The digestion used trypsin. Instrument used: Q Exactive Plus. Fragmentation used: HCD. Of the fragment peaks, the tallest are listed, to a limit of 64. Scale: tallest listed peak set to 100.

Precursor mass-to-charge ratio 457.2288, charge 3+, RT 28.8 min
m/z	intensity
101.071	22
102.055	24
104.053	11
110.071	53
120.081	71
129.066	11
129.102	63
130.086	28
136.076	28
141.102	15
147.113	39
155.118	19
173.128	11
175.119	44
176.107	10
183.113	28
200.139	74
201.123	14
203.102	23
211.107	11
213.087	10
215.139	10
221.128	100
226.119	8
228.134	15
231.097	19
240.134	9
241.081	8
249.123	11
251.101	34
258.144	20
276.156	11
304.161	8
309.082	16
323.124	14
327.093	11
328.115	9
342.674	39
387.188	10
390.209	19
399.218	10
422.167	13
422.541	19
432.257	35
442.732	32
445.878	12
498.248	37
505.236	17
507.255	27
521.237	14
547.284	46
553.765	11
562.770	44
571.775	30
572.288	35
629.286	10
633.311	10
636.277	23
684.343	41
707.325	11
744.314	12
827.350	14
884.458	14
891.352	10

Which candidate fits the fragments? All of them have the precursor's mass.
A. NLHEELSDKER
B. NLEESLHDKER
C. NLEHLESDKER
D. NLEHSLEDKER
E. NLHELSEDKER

The answer is B, NLEESLHDKER. Matched b and y ions stand at 6 for A, 12 for B, 7 for C, 7 for D and 6 for E.

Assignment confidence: 0.99
Peak labels: 175.119 y(1) +R; 304.161 y(2) +E; 432.257 y(3) +K; 547.284 y(4) +D; 684.343 y(5) +H; 342.674 y(5)²⁺; 399.218 y(6)²⁺ +L; 884.458 y(7) +S; 442.732 y(7)²⁺; 507.255 y(8)²⁺ +E; 571.775 y(9)²⁺ +E; 228.134 b(2) +NL; 390.209 y(6)-H2O²⁺; 498.248 y(8)-H2O²⁺; 562.770 y(9)-H2O²⁺; 211.107 b(2)-NH3; 200.139 a(2); 102.055 Imm-E; 110.071 Imm-H